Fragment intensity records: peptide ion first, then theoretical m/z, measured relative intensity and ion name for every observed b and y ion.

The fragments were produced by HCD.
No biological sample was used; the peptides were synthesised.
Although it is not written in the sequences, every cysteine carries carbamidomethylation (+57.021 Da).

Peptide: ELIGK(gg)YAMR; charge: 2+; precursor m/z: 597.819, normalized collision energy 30
> 175.119[8.0] y1
> 243.134[35.0] b2
> 306.159[7.0] y2
> 356.218[2.0] b3
> 377.197[13.0] y3
> 391.703[7.0] y5++
> 420.213[15.0] y6++
> 476.755[31.0] y7++
> 533.297[4.0] y8++
> 540.260[37.0] y4
> 655.377[1.0] b5
> 782.398[15.0] y5
> 839.419[100.0] y6
> 952.503[41.0] y7
> 1065.587[1.0] y8

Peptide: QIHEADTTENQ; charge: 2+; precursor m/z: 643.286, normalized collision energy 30
> 147.076[100.0] y1
> 242.150[4.0] b2
> 261.119[91.0] y2
> 379.209[23.0] b3
> 390.162[6.0] y3
> 448.709[9.0] b8++
> 508.251[19.0] b4
> 513.230[5.0] b9++
> 570.252[8.0] b10++
> 579.289[16.0] b5
> 694.315[26.0] b6
> 795.363[33.0] b7
> 896.411[24.0] b8
> 1025.453[42.0] b9
> 1139.496[16.0] b10

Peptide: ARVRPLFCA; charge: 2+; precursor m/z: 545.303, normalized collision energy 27
> 228.146[5.0] b2
> 250.086[19.0] y2
> 397.154[6.0] y3
> 420.764[5.0] b7++
> 483.315[9.0] b4
> 500.779[16.0] b8++
> 509.784[100.0] y8++
> 607.291[14.0] y5
> 763.392[4.0] y6
> 862.460[14.0] y7

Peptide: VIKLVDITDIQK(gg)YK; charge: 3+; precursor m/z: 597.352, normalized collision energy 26
> 147.113[15.0] y1
> 213.160[21.0] b2
> 310.176[21.0] y2
> 334.721[4.0] b6++
> 340.690[6.0] y4++
> 341.255[9.0] b3
> 391.263[6.0] b7++
> 397.232[19.0] y5++
> 441.787[13.0] b8++
> 454.339[8.0] b4
> 454.745[10.0] y6++
> 499.300[19.0] b9++
> 505.269[26.0] y7++
> 552.314[47.0] y3
> 553.407[14.0] b5
> 555.842[3.0] b10++
> 561.811[10.0] y8++
> 668.434[44.0] b6
> 668.859[6.0] y10++
> 680.373[100.0] y4
> 725.401[10.0] y11++
> 740.940[5.0] b12++
> 781.518[35.0] b7
> 789.448[61.0] y12++
> 793.457[34.0] y5
> 845.991[12.0] y13++
> 882.566[9.0] b8
> 908.484[67.0] y6
> 997.593[64.0] b9
> 1009.531[31.0] y7
> 1110.677[9.0] b10

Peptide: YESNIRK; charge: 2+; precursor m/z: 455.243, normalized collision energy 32
> 147.113[24.0] y1
> 293.113[18.0] b2
> 303.214[3.0] y2
> 309.190[7.0] y5++
> 373.711[5.0] y6++
> 416.298[4.0] y3
> 530.341[9.0] y4
> 617.373[100.0] y5
> 746.416[43.0] y6

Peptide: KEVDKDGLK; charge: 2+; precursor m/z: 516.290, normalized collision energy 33
> 147.113[57.1] y1
> 258.145[10.7] b2
> 260.197[5.4] y2
> 317.218[48.2] y3
> 357.213[5.4] b3
> 432.245[17.9] y4
> 443.237[8.9] b8++
> 452.243[7.1] y8++
> 472.240[10.7] b4
> 560.340[28.6] y5
> 600.335[17.9] b5
> 675.367[33.9] y6
> 715.362[8.9] b6
> 774.436[87.5] y7
> 885.468[48.2] b8
> 903.478[100.0] y8